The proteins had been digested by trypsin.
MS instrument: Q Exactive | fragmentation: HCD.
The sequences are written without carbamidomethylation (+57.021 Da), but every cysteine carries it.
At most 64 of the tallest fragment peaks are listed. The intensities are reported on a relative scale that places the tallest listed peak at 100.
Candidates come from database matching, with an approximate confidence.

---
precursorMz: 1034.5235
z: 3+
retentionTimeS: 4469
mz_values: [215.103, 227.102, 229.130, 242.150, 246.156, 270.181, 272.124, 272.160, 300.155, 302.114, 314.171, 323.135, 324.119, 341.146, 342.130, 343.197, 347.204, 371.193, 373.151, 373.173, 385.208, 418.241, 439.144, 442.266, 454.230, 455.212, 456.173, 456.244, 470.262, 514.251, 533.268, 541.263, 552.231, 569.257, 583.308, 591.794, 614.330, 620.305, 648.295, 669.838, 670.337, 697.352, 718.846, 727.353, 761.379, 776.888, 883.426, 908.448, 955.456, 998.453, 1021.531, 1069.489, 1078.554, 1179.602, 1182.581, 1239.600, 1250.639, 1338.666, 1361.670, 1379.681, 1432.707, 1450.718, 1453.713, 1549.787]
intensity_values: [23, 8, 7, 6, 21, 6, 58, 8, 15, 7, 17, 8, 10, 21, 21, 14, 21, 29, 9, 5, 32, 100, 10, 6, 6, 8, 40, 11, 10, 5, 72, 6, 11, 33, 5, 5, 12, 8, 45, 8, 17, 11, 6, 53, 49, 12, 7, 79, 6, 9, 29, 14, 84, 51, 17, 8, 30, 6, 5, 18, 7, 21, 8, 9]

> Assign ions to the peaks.
246.156	y_2
347.204	y_3
418.241	y_4
533.268	y_5
648.295	y_6
761.379	y_7
908.448	y_8
1021.531	y_9
1078.554	y_10
1179.602	y_11
1250.639	y_12
1379.681	y_13
1450.718	y_14
1549.787	y_15
341.146	b_3
456.173	b_4
569.257	b_5
697.352	b_6
883.426	b_7
998.453	b_8
1069.489	b_9
1182.581	b_10
591.794	b_10++
1239.600	b_11
620.305	b_11++
1338.666	b_12
669.838	b_12++
727.353	b_13++
776.888	b_14++
229.130	y_2-NH3
1361.670	y_13-H2O
1432.707	y_14-H2O
323.135	b_3-H2O
324.119	b_3-NH3
439.144	b_4-NH3
552.231	b_5-NH3
718.846	b_13-NH3++
541.263	a_5
215.103	internal VD
227.102	internal PE
242.150	internal AIG
270.181	internal IGV
272.124	internal GVD
272.160	internal TGL
300.155	internal DAI
302.114	internal WD
314.171	internal VDV
342.130	internal PED
343.197	internal ATGL
371.193	internal GVDV
373.151	internal WDA
373.173	internal AEAT
385.208	internal IGVD
455.212	internal PEDL
583.308	internal PEDLK

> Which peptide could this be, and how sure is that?
NPEDLKWDAIGVDVVAEATGLFLDDATAR
Match confidence: near certain, 99%

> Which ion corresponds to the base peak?
What appears at m/z 418.241 is y_4, namely the last 4 residues (ATAR), charge 1+.

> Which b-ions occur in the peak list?
b3, b4, b5, b6, b7, b8, b9, b10, b11, b12, b13 and b14.

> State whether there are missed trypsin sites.
After K6; 1 in total.